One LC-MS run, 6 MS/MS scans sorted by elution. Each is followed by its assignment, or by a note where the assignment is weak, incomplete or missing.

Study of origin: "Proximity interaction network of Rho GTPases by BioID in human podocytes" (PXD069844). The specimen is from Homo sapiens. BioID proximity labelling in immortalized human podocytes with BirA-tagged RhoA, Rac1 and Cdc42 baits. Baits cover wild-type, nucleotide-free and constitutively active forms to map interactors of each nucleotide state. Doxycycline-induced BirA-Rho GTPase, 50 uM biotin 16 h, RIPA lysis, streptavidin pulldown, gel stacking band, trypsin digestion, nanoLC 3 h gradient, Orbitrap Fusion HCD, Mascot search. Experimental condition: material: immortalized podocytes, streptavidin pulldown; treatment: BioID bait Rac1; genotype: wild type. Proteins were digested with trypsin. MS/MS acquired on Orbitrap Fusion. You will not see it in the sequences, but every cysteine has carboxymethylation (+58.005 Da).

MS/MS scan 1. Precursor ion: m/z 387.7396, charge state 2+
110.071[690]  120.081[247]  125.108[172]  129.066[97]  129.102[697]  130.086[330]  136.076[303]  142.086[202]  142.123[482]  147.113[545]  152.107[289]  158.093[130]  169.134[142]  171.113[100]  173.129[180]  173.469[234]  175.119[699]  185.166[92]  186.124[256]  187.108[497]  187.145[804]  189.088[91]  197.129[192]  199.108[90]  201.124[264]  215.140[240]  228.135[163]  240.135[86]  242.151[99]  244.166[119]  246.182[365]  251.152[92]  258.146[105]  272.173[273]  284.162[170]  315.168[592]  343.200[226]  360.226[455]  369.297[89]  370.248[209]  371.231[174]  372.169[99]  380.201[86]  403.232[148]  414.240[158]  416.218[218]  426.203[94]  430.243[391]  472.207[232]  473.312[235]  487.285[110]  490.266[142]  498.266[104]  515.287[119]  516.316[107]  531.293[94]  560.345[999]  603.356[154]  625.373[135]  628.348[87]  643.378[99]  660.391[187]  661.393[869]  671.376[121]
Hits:
* LTSLNVK, probability 95%
Error: -0.1 ppm
Explained intensity: 44%
Stretches of unproven order: none
Fragment annotation:
- 147.11: y1+
- 246.18: y2+
- 360.23: y3+
- 473.31: y4+
- 560.35: y5+
- 661.39: y6+
- 215.14: b2+
- 129.10: y1-H2O+
- 130.09: y1-NH3+
- 343.20: y3-NH3+
- 643.38: y6-H2O+
- 197.13: b2-H2O+
- 284.16: b3-H2O+
- 187.15: a2+
- 315.17: internal SLN
- 414.24: internal SLNV
- 416.22: internal TSLN

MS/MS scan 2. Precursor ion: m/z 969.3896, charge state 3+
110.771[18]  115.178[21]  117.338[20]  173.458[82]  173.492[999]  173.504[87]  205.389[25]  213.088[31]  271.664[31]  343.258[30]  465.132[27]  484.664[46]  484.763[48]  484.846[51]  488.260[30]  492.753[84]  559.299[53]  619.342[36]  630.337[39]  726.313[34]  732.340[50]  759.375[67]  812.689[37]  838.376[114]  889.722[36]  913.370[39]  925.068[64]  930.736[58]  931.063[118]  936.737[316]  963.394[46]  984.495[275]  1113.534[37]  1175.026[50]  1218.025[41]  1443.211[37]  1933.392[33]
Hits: no reliable match

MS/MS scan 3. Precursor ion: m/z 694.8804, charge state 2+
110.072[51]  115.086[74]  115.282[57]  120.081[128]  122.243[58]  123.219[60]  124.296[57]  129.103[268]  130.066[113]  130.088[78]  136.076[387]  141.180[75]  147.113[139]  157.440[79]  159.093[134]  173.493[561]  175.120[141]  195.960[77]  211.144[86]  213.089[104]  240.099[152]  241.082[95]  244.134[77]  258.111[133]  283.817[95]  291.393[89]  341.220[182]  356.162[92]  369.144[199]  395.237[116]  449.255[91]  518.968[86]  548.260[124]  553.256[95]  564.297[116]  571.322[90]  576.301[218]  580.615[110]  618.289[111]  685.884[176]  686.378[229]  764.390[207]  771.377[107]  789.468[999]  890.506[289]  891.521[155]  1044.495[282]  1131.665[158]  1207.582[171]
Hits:
* QEQLTPGVVYVR, probability 75%
Fragment annotation:
- 175.12: y1+
- 789.47: y7+
- 395.24: y7++
- 890.51: y8+
- 1131.67: y10+
- 258.11: b2+
- 240.10: b2-H2O+
- 241.08: b2-NH3+
- 369.14: b3-NH3+
- 685.88: prec-H2O++
- 686.38: prec-NH3++
- 136.08: immonium Y

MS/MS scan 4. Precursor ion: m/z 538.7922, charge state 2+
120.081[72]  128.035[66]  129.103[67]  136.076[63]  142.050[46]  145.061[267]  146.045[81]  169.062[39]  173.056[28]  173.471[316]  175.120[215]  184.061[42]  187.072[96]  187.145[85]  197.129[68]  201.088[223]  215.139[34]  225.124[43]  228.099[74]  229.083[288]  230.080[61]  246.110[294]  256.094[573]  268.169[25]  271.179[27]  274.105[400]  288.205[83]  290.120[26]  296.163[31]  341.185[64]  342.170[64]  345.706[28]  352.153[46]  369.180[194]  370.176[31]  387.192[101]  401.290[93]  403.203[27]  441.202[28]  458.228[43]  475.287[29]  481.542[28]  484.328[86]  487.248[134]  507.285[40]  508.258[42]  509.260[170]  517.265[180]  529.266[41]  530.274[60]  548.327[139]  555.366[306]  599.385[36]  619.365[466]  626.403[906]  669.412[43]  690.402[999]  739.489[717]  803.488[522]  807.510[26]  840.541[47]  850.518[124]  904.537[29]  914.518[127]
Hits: no confident match

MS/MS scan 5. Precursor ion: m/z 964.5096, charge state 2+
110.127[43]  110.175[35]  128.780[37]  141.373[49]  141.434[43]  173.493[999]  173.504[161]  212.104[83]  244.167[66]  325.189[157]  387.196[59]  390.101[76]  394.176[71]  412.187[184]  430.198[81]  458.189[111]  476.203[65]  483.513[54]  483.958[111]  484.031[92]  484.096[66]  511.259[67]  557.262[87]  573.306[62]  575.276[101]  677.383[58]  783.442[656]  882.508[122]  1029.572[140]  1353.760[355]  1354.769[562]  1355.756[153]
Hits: none found

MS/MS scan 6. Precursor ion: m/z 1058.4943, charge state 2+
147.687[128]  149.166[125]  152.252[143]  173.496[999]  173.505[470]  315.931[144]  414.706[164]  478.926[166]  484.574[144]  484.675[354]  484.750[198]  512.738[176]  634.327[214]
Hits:
* ERMVDSATHFHGNCLRGK, probability 60%
Fragment annotation:
- 634.33: y5+